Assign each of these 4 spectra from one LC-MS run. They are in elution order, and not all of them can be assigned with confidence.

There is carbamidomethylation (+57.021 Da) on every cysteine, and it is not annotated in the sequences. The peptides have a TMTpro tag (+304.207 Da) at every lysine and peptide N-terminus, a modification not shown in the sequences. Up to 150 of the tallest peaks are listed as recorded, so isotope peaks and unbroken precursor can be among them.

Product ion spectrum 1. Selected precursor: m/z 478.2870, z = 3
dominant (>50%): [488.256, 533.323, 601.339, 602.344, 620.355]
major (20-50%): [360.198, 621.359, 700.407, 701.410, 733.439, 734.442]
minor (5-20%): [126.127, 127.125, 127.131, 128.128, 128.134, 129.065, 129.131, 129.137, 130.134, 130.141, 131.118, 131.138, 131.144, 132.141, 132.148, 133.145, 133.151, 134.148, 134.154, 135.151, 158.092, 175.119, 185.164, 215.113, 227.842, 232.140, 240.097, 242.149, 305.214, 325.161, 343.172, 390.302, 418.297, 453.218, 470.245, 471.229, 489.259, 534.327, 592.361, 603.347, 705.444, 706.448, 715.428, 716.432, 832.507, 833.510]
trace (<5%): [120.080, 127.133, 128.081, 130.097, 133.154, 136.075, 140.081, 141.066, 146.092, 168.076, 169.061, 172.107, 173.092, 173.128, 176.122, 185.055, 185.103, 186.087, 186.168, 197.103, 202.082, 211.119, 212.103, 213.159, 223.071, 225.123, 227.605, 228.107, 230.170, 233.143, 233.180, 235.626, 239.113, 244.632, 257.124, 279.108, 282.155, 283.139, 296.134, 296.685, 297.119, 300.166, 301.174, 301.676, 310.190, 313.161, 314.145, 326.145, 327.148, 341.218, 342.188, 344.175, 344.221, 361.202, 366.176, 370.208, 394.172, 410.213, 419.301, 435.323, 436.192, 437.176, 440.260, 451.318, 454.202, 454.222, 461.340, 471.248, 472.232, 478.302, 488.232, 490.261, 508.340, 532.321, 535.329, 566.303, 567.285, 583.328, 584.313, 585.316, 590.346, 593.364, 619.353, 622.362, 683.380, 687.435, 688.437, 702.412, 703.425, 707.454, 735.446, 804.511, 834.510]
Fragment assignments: 620.36 b3, 601.34 y5, 533.32 b2, 488.26 y4, 602.34 y5 isotope, 700.41 y6, 733.44 b4, 621.36 b3 isotope, 701.41 y6 isotope, 360.20 y3, 734.44 b4 isotope, 705.44 a4, 489.26 y4 isotope, 418.30 b1, 128.13 reporter ion, 471.23 y4-NH3, 129.14 reporter ion, 534.33 b2 isotope, 832.51 b5, 592.36 a3, 175.12 y1, 126.13 reporter ion, 158.09 y1-NH3, 185.16 internal IV-CO, 133.15 reporter ion, 127.13 reporter ion, 132.15 reporter ion, 134.15 reporter ion, 130.14 reporter ion, 131.14 reporter ion, 603.35 y5 2nd isotope, 232.14 y2, 131.14 reporter ion, 132.14 reporter ion, 706.45 a4 isotope, 135.15 reporter ion, 133.15 reporter ion, 833.51 b5 isotope, 715.43 b4-H2O, 343.17 y3-NH3, 130.13 reporter ion, 134.15 reporter ion, 470.25 y4-H2O, 242.15 internal IQ, 305.21 intact tag, 215.11 y2-NH3, 390.30 a1, 129.13 reporter ion, 127.13 reporter ion, 128.13 reporter ion, 716.43 b4-H2O isotope, 257.12 internal QQ, 593.36 a3 isotope, 361.20 y3 isotope, 702.41 y6 2nd isotope, 584.31 y5-NH3, 472.23 y4-NH3 isotope, 419.30 b1 isotope, 213.16 internal IV, 622.36 b3 2nd isotope, 683.38 y6-NH3, 735.45 b4 2nd isotope, 342.19 y3-H2O, 834.51 b5 2nd isotope, 344.18 y3-NH3 isotope, 186.09 internal QG, 370.21 internal IQQ, 490.26 y4 2nd isotope, 585.32 y5-NH3 isotope, 176.12 y1 isotope, 186.17 internal IV-CO isotope, 314.15 internal QQG, 301.17 y5++, 804.51 a5, 244.63 y4++, 471.25 y4-H2O isotope, 535.33 b2 2nd isotope, 233.14 y2 isotope, 341.22 internal VIQ, 127.13 reporter ion, 133.15 reporter ion, 707.45 a4 2nd isotope
Proposed sequence: LDSIVIQQGR
Est. probability: 0.99

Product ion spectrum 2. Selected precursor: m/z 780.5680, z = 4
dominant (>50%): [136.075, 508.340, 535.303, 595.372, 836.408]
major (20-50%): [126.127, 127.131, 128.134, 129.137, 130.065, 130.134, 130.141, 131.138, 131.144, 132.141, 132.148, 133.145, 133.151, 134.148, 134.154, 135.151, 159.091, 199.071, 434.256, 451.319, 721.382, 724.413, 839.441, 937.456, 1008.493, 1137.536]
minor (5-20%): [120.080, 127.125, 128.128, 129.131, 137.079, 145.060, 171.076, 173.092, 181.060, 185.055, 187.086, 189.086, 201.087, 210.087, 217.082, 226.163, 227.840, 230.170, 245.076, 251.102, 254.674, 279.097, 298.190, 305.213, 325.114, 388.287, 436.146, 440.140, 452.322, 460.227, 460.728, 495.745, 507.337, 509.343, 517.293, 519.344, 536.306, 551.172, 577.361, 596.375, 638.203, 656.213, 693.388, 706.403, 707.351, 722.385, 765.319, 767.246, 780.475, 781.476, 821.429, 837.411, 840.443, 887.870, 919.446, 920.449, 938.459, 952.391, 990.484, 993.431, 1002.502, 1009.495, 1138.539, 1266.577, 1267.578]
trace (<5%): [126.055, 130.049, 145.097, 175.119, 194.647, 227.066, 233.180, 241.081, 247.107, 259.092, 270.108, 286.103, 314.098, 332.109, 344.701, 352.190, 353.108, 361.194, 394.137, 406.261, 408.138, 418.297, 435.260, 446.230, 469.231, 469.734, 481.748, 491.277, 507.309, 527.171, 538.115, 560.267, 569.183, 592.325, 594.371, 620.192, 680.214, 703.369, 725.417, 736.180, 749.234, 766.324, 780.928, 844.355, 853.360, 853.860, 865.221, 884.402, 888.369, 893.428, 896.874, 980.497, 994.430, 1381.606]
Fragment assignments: 508.34 y2, 595.37 y3, 136.08 immonium Y, 836.41 b4, 535.30 b2, 451.32 y1, 129.14 reporter ion, 128.13 reporter ion, 127.13 reporter ion, 126.13 reporter ion, 135.15 reporter ion, 434.26 b1, 132.15 reporter ion, 130.14 reporter ion, 131.14 reporter ion, 937.46 b5, 132.14 reporter ion, 134.15 reporter ion, 130.13 reporter ion, 133.15 reporter ion, 159.09 immonium W, 1008.49 b6, 133.15 reporter ion, 131.14 reporter ion, 721.38 b3, 1137.54 b7, 134.15 reporter ion, 199.07 internal DT-H2O, 724.41 y4, 839.44 y5, 128.13 reporter ion, 129.13 reporter ion, 837.41 b4 isotope, 245.08 internal ED, 919.45 b5-H2O, 279.10 internal YD, 217.08 internal DT, 596.38 y3 isotope, 509.34 y2 isotope, 1266.58 b8, 127.13 reporter ion, 305.21 intact tag, 938.46 b5 isotope, 706.40 y4-H2O, 1002.50 y6, 1138.54 b7 isotope, 1009.50 b6 isotope, 536.31 b2 isotope, 693.39 a3, 1267.58 b8 isotope, 517.29 b2-H2O, 201.09 internal AE, 452.32 y1 isotope, 722.39 b3 isotope, 990.48 b6-H2O, 920.45 b5-H2O isotope, 189.09 internal DT-CO, 254.67 y2++, 173.09 internal TA, 251.10 internal YD-CO, 137.08 immonium Y isotope, 145.06 internal SG, 226.16 y1++, 821.43 y5-H2O, 298.19 y3++, 577.36 y3-H2O, 840.44 y5 isotope, 703.37 b3-H2O, 241.08 internal EE-H2O, 314.10 internal EDS-H2O, 1381.61 b9, 980.50 a6, 406.26 a1, 145.10 internal TA-CO, 725.42 y4 isotope, 227.07 internal ED-H2O, 408.14 internal EYD, 259.09 internal EE, 507.31 a2, 332.11 internal EDS, 435.26 b1 isotope
Proposed sequence: ETWDTAEEDSGT(+79.97)DS(+79.97)EYDESGK
Est. probability: 0.35
Close rivals: ETWDTAEEDS(+79.97)GTDS(+79.97)EYDESGK - 0.35; ETWDTAEEDS(+79.97)GT(+79.97)DSEYDESGK - 0.25

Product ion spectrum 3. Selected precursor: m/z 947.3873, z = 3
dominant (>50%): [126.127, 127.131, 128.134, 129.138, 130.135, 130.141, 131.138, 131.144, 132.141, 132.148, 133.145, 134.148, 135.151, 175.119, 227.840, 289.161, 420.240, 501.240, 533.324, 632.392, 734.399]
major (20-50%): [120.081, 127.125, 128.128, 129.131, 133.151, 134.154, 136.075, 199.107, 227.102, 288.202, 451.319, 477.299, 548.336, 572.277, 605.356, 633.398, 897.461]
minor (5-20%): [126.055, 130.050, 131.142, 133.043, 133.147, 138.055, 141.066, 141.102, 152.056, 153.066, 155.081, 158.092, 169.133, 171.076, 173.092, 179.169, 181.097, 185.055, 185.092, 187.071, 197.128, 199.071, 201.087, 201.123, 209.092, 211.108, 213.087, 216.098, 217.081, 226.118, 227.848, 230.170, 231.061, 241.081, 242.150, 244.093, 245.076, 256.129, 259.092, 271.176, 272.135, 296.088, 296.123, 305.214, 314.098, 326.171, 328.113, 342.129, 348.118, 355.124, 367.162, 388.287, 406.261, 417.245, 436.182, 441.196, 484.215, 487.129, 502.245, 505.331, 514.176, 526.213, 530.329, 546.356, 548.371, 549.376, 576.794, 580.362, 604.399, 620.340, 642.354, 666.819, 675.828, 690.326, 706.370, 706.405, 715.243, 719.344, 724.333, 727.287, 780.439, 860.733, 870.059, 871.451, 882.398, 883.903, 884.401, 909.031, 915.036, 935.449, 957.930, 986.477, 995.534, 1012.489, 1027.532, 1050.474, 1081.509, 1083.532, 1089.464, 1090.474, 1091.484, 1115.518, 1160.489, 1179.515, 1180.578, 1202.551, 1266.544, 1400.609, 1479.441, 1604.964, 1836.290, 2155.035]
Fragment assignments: 133.15 reporter ion, 134.15 reporter ion, 128.13 reporter ion, 132.14 reporter ion, 129.14 reporter ion, 130.14 reporter ion, 135.15 reporter ion, 131.14 reporter ion, 132.15 reporter ion, 126.13 reporter ion, 131.14 reporter ion, 734.40 b5, 175.12 y1, 130.14 reporter ion, 127.13 reporter ion, 133.15 reporter ion, 136.08 immonium Y, 134.15 reporter ion, 129.13 reporter ion, 127.13 reporter ion, 128.13 reporter ion, 897.46 b6, 605.36 b4, 477.30 b2, 288.20 y2, 548.34 b3, 305.21 intact tag, 1202.55 y10-CH4SO, 1266.54 y10, 986.48 y8-CH4SO, 1012.49 b7, 1050.47 y8, 1179.52 y9, 406.26 b1, 1081.51 b8-H3PO4, 417.25 y3, 706.41 a5, 530.33 y4, 1115.52 y9-CH4SO, 935.45 y7, 871.45 y7-CH4SO, 271.18 y2-NH3, 131.14 reporter ion, 133.15 reporter ion, 1180.58 b9-H3PO4, 158.09 y1-NH3
Proposed sequence: TAAGEYDS(+79.97)VS(+79.97)ESEDEEM(+15.99)LEIR
Est. probability: 0.95

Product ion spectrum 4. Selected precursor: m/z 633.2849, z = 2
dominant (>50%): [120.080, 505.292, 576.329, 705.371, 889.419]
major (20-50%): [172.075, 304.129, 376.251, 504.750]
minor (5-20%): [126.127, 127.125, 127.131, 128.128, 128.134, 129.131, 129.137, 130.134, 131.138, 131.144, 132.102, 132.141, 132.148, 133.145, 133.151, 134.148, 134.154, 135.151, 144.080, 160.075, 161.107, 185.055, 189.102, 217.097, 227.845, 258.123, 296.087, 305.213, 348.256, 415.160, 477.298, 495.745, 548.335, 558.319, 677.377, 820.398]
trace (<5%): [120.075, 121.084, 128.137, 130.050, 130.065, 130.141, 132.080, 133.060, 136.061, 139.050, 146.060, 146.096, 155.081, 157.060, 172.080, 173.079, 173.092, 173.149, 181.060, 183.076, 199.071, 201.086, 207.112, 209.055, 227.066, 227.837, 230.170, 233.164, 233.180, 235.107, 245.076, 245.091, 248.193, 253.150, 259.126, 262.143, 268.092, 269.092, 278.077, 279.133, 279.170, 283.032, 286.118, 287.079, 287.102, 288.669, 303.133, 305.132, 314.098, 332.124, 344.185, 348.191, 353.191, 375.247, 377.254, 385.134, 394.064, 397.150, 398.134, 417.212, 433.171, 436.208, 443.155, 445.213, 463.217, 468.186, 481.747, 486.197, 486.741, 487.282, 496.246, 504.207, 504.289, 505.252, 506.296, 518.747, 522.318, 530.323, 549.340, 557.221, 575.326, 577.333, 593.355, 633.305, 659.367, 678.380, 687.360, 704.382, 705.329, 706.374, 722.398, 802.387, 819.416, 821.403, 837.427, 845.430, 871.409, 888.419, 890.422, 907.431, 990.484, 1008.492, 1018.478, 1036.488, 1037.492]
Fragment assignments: 120.08 immonium F, 505.29 b2, 576.33 b3, 705.37 b4, 889.42 b6-H3PO4, 376.25 b1, 126.13 reporter ion, 134.15 reporter ion, 128.13 reporter ion, 129.14 reporter ion, 131.14 reporter ion, 129.13 reporter ion, 133.15 reporter ion, 677.38 a4, 820.40 b5, 548.34 a3, 477.30 a2, 132.15 reporter ion, 128.13 reporter ion, 130.13 reporter ion, 127.13 reporter ion, 133.15 reporter ion, 134.15 reporter ion, 135.15 reporter ion, 132.14 reporter ion, 131.14 reporter ion, 348.26 a1, 558.32 b3-H2O, 127.13 reporter ion, 305.21 intact tag, 130.14 reporter ion, 890.42 b6-H3PO4 isotope, 279.17 y2, 706.37 b4 isotope, 201.09 internal EA, 227.07 internal ED-H2O, 1036.49 b7-H3PO4, 577.33 b3 isotope, 463.22 y4-H3PO4, 687.36 b4-H2O, 121.08 immonium F isotope, 802.39 b5-H2O, 506.30 b2 isotope, 173.09 internal EA-CO, 245.08 internal ED, 487.28 b2-H2O, 821.40 b5 isotope, 183.08 internal EA-H2O, 1037.49 b7-H3PO4 isotope, 348.19 y3-H3PO4, 283.03 internal DS(+79.97), 377.25 b1 isotope, 128.14 reporter ion, 678.38 a4 isotope, 549.34 a3 isotope
Proposed sequence: AEAEDS(+79.97)FL
Est. probability: 0.99

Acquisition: This sample is of Homo sapiens origin. Experimental condition: method: TMTpro 18-plex, Orbitrap HCD MS2. The peptides result from digestion with trypsin. MS/MS fragmentation: HCD.